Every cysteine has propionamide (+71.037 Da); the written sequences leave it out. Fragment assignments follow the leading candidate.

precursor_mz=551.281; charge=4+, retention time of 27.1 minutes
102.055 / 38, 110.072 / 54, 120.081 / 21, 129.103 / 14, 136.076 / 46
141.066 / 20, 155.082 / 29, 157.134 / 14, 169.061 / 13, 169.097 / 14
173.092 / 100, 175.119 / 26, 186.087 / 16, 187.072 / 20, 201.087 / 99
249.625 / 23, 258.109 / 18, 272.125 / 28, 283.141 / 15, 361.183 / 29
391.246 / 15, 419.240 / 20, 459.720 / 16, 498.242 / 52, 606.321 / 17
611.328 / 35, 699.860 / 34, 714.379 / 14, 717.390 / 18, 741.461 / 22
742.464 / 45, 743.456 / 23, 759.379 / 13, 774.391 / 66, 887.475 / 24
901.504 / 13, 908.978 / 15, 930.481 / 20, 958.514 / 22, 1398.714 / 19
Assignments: 102.055 -> imm E, 110.072 -> imm H, 136.076 -> imm Y, 155.082 -> internal PG, 169.061 -> internal GE-H2O, 169.097 -> internal PA, 173.092 -> a2+, 175.119 -> y1+, 186.087 -> internal AN, 187.072 -> internal GE, 201.087 -> b2+, 249.625 -> y4++, 272.125 -> b3+, 283.141 -> internal ANP, 361.183 -> y3+, 419.240 -> internal PALH, 498.242 -> y4+, 606.321 -> y17+++, 611.328 -> y5+, 699.860 -> y13++, 759.379 -> y14-H2O++, 774.391 -> y6+, 887.475 -> y7+, 908.978 -> y17++, 958.514 -> y8+, 1398.714 -> y13+
Peptide call: AEANPALHPGQSAAIYLHGER
Posterior probability: 99%
Lower-ranked matches: n/a
Chemical formula: C96H148N30O30
Backbone bonds with an ion: 11 of 20
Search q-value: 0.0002
Measured neutral mass: 2201.095 Da

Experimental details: The digestion used trypsin. Which instrument? Q Exactive.